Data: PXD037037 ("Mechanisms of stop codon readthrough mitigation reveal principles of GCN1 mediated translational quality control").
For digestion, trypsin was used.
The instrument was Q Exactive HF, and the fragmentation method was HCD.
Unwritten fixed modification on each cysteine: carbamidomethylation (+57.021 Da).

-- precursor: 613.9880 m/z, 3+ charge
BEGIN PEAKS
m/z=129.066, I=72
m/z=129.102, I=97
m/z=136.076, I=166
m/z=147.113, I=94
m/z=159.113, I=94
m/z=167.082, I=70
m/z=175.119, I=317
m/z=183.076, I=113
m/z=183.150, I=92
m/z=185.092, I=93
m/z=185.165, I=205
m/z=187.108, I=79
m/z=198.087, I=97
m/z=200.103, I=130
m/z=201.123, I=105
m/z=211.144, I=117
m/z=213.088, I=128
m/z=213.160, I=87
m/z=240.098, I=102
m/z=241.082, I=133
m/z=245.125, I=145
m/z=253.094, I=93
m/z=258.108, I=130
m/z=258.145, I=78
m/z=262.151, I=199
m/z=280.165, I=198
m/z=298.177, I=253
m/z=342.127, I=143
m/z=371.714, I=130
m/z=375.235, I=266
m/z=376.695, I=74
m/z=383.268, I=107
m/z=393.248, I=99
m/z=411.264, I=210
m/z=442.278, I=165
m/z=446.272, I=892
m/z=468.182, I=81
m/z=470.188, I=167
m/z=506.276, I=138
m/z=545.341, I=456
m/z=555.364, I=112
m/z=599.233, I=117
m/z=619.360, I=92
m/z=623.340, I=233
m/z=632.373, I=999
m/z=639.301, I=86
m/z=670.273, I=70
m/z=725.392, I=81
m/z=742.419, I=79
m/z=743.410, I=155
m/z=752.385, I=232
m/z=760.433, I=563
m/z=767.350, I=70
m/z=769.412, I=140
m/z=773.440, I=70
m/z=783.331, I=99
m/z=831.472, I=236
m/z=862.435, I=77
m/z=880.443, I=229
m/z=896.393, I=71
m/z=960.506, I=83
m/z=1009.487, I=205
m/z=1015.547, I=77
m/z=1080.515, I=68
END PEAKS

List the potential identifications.
IPSLPDEQEAQSVALSR 95%

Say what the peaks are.
  159.113 int SV-CO
  167.082 int PS-H2O
  175.119 y1
  183.150 a2
  185.092 int PS
  187.108 int SV
  200.103 int AQ
  201.123 int SL
  211.144 b2
  213.088 int PD
  240.098 int EQ-H2O
  245.125 y2-NH3
  258.108 int EQ
  258.145 int SVA
  262.151 y2
  280.165 b3-H2O
  298.177 b3
  342.127 int PDE
  371.714 y7-H2O 2+
  375.235 y3
  383.268 a4
  393.248 b4-H2O
  411.264 b4
  446.272 y4
  470.188 int PDEQ
  545.341 y5
  599.233 int PDEQE
  623.340 b6
  632.373 y6
  639.301 int PSLPDE
  670.273 int PDEQEA
  742.419 y7-H2O
  743.410 y7-NH3
  752.385 b7
  760.433 y7
  831.472 y8
  862.435 b8-H2O
  880.443 b8
  960.506 y9
  1009.487 b9
  1080.515 b10
Further peaks fit a co-eluting peptide: DHNTVTDMSSMIALM[+15.9949]R, charge 3, m/z 613.28; its peaks: b2 253.094, b4 468.182, y4 506.276, y5 619.360, b7 783.331